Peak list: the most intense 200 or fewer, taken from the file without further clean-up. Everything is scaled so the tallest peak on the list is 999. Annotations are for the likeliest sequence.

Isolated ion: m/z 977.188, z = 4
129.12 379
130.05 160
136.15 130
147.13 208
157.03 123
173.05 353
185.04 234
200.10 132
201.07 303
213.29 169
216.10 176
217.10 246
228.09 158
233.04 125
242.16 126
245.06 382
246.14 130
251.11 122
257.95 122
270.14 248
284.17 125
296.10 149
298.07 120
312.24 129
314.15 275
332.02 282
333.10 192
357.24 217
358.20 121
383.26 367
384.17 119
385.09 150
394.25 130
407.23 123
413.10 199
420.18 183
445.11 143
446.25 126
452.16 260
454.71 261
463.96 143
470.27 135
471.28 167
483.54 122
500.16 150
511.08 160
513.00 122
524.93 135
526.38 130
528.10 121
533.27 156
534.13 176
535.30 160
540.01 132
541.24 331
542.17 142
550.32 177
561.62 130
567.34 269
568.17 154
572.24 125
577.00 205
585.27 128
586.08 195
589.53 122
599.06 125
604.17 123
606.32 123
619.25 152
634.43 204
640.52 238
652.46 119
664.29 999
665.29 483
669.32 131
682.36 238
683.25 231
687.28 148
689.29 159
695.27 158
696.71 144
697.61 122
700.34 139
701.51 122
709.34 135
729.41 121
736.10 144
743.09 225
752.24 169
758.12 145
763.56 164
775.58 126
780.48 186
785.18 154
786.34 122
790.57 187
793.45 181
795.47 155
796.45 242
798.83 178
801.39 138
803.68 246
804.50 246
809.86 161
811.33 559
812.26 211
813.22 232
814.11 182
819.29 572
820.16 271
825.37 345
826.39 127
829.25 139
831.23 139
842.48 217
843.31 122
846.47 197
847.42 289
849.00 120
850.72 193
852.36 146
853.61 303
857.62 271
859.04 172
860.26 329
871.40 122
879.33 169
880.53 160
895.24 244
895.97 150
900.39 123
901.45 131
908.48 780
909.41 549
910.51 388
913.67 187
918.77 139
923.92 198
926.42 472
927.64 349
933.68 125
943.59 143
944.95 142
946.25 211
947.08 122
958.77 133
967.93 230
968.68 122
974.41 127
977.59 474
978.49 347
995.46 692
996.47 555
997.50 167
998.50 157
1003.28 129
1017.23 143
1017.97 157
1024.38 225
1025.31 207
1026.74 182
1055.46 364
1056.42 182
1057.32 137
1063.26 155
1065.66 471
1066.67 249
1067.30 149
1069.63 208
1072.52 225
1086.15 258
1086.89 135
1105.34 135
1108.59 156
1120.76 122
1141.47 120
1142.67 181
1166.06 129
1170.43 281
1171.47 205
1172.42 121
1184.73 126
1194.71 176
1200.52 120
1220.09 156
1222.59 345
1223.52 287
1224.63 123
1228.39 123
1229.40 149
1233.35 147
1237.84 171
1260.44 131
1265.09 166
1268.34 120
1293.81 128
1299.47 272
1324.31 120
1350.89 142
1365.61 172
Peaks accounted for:
147.13  y1
246.14  y2
420.18  y4
664.29  y6
908.48  y8
995.46  y9
1108.59  y10
1222.59  y11
270.14  b2
383.26  b3
1024.38  b8
1268.34  b10
228.09  y2-H2O
926.42  b8-H3PO4
1055.46  b9-H3PO4
1170.43  b10-H3PO4
1299.47  b11-H3PO4
129.12  a1
242.16  a2
567.34  y5 or b5-H3PO4
811.33  y7 or b7-H3PO4
384.17  b3 13C
996.47  y9 13C
1056.42  b9-H3PO4 13C
1171.47  b10-H3PO4 13C
1223.52  y11 13C
Ranked matches:
- RILS[Phospho]DDEDEDEEDAFKGSHTNSINISPFPFSSVK (very high)
PTMs: phosphorylation on S4
Chemical formula: C165H250N43O65P
Theoretical neutral mass: 3904.7317 Da
Share of listed intensity explained: 21%
Backbone bonds with an ion: 12 of 33
From protein: DNA excision repair protein ERCC-6-like (Ercc6l, Q8BHK9)
Location: 1018-1051
Order taken from the database: R1-I2, S4-D8, E9-D10, E11-I23, P27-F28, P29-F30

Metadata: Taxonomy: Mus musculus. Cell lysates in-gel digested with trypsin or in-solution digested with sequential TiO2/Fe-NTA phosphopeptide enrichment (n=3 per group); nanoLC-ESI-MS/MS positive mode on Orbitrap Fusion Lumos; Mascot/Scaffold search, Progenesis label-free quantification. Experimental condition: material: endothelial cells. The peptides were measured on Orbitrap Fusion Lumos. Fragment m/z values are accurate only to about 0.5.